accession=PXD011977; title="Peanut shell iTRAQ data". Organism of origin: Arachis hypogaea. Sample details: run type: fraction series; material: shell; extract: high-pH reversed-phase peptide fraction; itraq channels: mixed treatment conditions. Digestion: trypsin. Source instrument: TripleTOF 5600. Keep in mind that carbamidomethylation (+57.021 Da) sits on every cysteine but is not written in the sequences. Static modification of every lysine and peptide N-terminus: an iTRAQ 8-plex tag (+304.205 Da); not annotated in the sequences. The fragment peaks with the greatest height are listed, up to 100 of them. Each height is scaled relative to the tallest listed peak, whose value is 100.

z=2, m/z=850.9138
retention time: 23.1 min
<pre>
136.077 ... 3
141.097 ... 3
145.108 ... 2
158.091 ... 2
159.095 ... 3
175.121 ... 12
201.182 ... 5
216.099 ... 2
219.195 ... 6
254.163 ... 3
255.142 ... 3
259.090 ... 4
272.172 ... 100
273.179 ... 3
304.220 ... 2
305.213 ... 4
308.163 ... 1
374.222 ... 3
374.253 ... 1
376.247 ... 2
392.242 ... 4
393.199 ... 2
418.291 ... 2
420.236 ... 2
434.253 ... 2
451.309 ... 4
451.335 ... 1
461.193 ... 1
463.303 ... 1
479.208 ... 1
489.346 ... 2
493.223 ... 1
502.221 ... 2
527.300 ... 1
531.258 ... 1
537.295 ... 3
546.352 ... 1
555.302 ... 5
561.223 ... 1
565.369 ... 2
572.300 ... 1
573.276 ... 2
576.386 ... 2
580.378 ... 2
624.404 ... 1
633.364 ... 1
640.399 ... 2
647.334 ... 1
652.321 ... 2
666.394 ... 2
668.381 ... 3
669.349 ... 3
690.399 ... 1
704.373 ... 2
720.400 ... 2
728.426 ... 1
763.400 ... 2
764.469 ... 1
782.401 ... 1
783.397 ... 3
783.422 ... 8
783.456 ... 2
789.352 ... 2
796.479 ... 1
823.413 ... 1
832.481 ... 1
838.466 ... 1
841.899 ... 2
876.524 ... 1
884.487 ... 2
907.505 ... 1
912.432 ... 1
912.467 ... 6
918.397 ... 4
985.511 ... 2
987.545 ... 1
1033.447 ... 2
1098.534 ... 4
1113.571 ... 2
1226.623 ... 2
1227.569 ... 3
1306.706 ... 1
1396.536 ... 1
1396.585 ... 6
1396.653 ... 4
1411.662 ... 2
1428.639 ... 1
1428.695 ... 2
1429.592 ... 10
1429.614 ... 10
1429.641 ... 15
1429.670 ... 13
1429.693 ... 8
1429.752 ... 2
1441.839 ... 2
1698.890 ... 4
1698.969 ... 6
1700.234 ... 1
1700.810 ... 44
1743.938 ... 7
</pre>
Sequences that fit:
- SYLDEWESDPR, confident, 99%
Elemental formula: C68[13C]7H109N18[15N]O26; Calculated monoisotopic mass: 1699.7996 Da; Precursor error: +7.9 ppm; Bond coverage: 9 of 10; Observed mass: 1699.813 Da; Order not shown by the fragments: S8-D9
Marked peaks:
ion	m/z
y1+ +R	175.12
y2+ +P	272.17
y6+	789.35
y7+ +E	918.40
b1+ +S	392.24
b2+ +Y	555.30
b3+ +L	668.38
b4+ +D	783.42
b5+ +E	912.47
b6+ +W	1098.53
b7+ +E	1227.57
b9+ +SD	1429.64
y1-NH3+	158.09
y2-H2O+	254.16
y2-NH3+	255.14
b2-H2O+	537.30
a3+	640.40
parent-H2O++	841.90
parent+	1700.81
immonium Y	136.08
cleaved tag	305.21